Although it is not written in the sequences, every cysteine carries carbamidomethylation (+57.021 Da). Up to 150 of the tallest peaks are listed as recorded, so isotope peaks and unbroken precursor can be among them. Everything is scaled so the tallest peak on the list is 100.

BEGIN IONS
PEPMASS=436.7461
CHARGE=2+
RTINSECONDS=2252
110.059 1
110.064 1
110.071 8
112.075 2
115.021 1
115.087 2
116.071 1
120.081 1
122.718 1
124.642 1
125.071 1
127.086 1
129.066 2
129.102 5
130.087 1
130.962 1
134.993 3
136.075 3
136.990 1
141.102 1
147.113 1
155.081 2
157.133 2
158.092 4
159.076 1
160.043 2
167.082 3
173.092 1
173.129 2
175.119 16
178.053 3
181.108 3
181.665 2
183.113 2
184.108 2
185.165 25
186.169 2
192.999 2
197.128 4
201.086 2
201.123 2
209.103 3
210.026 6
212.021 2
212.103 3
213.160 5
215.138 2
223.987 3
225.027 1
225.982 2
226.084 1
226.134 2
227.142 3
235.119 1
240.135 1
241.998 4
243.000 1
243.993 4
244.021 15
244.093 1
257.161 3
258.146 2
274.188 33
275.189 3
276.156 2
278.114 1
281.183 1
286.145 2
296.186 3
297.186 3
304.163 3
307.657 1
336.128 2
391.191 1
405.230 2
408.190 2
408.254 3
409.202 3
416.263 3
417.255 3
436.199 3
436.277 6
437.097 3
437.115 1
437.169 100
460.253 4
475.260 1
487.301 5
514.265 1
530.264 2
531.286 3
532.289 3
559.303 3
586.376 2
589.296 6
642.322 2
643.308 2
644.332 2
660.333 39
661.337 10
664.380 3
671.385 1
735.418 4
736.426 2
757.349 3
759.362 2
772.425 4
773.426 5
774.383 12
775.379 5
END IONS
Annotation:
  158.09 y1-17
  173.09 int(AE-28)
  175.12 y1
  185.17 a2
  186.17 a2 iso1
  201.09 int(AE)
  213.16 b2
  257.16 y2-17
  274.19 y2
  275.19 y2 iso1
  286.15 y5-18(2+)
  460.25 y4
  589.30 y5
  642.32 y6-18
  643.31 y6-17
  660.33 y6
  661.34 y6 iso1
Sequence: VIAEADVR (99%)
Elemental formula: C37H65N11O13
Error: +1.5 ppm
Cleavages seen: 5 of 7
Source protein: Bifunctional lipase/adenylate cyclase LipJ (lipJ, O07732)
Protein positions: 211-218
Protein's organism: Mycobacterium tuberculosis
Observed mass: 871.478 Da

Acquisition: The sample derives from Mycobacterium tuberculosis H37Rv. The proteins had been digested by trypsin. Instrument for these spectra: Orbitrap Eclipse.